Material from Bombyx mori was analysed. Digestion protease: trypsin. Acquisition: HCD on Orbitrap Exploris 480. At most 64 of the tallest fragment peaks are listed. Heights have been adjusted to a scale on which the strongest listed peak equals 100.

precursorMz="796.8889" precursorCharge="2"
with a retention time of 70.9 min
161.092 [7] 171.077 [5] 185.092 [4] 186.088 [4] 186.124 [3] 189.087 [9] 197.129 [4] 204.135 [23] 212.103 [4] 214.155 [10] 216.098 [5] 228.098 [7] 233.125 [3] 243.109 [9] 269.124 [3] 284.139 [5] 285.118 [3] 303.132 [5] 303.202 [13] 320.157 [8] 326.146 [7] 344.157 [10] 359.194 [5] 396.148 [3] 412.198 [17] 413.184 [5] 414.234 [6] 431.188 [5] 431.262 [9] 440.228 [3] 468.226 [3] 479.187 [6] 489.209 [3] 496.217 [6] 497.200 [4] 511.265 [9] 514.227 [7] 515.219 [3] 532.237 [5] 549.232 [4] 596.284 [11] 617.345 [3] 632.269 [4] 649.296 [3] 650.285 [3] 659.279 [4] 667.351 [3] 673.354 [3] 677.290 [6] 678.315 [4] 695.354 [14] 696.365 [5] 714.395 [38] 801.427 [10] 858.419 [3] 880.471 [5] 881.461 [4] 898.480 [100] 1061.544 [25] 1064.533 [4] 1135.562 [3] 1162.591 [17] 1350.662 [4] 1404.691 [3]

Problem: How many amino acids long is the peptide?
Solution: The peptide is 15 residues long.

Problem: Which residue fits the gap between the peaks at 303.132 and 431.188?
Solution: The difference is 128.056, which corresponds to glutamine (Q), residue mass 128.059.

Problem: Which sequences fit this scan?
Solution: STGGQTYPSPWQVGK
Probability correct: 99%
Not ruled out: none

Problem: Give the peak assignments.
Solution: 161.092 a2; 171.077 b2-H2O; 185.092 PS internal; 186.088 GQ internal; 186.124 y2-H2O; 189.087 b2; 204.135 y2; 216.098 TGG internal; 228.098 b3-H2O; 243.109 GGQ internal; 284.139 PW internal; 285.118 b4-H2O; 303.132 b4; 303.202 y3; 344.157 TGGQ internal; 412.198 PWQ internal; 414.234 y4-NH3; 431.188 b5; 431.262 y4; 468.226 PSPW internal; 511.265 PWQV internal; 514.227 b6-H2O; 532.237 b6; 596.284 PSPWQ internal; 617.345 y5; 677.290 b7-H2O; 695.354 PSPWQV internal; 714.395 y6; 801.427 y7; 880.471 y8-H2O; 881.461 y8-NH3; 898.480 y8; 1061.544 y9; 1162.591 y10; 1404.691 y13

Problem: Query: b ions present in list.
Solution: b2, b4, b5 and b6.

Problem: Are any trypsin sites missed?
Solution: None.

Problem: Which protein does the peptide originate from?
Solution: Vitellogenin (VG, Q27309), residues 24 to 38 (other genes whose proteins hold it: 1).

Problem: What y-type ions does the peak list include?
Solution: y2, y3, y4, y5, y6, y7, y8, y9, y10 and y13.